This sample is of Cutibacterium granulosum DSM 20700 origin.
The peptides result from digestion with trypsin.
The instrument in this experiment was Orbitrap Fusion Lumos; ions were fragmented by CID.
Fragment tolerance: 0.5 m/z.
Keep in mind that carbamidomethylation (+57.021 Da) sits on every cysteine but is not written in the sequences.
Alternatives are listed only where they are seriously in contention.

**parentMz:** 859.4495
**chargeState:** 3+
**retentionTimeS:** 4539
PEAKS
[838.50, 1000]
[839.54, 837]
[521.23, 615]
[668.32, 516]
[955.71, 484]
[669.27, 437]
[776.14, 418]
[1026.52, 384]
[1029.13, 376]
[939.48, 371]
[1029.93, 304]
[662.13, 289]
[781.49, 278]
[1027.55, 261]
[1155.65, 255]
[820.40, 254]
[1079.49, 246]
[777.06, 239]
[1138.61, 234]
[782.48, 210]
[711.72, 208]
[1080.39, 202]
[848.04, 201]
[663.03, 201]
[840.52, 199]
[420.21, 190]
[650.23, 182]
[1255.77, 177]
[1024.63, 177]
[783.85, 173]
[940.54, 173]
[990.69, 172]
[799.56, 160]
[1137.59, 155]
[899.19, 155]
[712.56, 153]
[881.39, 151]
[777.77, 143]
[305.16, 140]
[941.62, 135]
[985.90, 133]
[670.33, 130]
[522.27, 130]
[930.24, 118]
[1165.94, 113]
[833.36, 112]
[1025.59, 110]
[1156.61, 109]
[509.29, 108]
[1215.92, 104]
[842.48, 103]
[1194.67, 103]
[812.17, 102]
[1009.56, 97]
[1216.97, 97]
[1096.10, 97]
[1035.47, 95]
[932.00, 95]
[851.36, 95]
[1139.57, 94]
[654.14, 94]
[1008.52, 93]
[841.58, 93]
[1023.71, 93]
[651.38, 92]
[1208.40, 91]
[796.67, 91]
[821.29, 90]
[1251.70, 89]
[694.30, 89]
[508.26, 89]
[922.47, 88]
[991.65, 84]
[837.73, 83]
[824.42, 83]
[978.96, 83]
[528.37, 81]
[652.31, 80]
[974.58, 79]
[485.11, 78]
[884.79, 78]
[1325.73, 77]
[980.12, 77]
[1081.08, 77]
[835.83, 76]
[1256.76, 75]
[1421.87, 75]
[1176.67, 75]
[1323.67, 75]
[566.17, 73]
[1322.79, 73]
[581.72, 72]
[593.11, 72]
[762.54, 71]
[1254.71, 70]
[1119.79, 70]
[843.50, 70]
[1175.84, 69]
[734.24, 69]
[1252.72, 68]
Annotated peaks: 838.50 is y8, 521.23 is y5, 668.32 is y6, 776.14 is b14++, 1026.52 is y10, 939.48 is y9, 662.13 is b12++, 781.49 is y7, 1027.55 is y10 isotope, 1155.65 is y11, 820.40 is y8-H2O, 1138.61 is b10, 420.21 is y4, 940.54 is y9 isotope, 1137.59 is y11-H2O, 305.16 is y3, 522.27 is y5 isotope, 1156.61 is y11 isotope, 1215.92 is b23++, 1139.57 is b10 isotope, 1008.52 is y10-H2O, 1023.71 is b9, 821.29 is y8-H2O isotope, 1251.70 is b11, 922.47 is y9-NH3, 1325.73 is y13, 1421.87 is b13, 1323.67 is b12 isotope, 1322.79 is b12, 1254.71 is y12, 1252.72 is b11 isotope
ID: NLPWKDLGVDIAVESTGLFTDGTK
P(correct): 0.99
PTMs: none
Formula: C116H182N28O38
Error: +3.8 ppm
From protein: Glyceraldehyde-3-phosphate dehydrogenase (H641_06730, U1EWK7)
Protein positions: 83-106
Species: Cutibacterium granulosum
Precursor neutral mass: 2575.327 Da
Residues the ladder does not order: N1-V9, G22-T23